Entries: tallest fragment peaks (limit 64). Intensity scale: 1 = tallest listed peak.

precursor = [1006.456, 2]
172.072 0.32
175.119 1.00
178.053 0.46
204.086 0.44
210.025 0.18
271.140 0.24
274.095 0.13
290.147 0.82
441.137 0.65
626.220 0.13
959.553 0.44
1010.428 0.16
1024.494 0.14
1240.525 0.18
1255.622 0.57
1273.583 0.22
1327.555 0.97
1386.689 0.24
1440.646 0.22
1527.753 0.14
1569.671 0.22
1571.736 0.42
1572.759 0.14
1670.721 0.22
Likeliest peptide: GNVATEISTERDLGQC(+47.98)DR
Estimated confidence: probable
Elemental formula: C77H130N26O35S
Calculated monoisotopic mass: 2010.8913 Da
Cleavages seen: 13 of 17
Protein's organism: Homo sapiens
Fragment assignments: y1 at 175.12, y11 at 1327.56, y2 at 290.15, y3 at 441.14, b15 at 1571.74, b2 at 172.07, b3 at 271.14, b13 at 1386.69, b12 at 1273.58, y14 at 1670.72, y12 at 1440.65, y13 at 1569.67, y10 at 1240.53, y8 at 1010.43, y5 at 626.22

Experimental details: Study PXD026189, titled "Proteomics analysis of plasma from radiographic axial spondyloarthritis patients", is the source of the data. Species sampled: Homo sapiens. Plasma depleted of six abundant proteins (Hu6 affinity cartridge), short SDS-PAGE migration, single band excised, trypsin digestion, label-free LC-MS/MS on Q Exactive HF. Peptides were produced with trypsin as the protease. Instrument of acquisition: Q Exactive HF.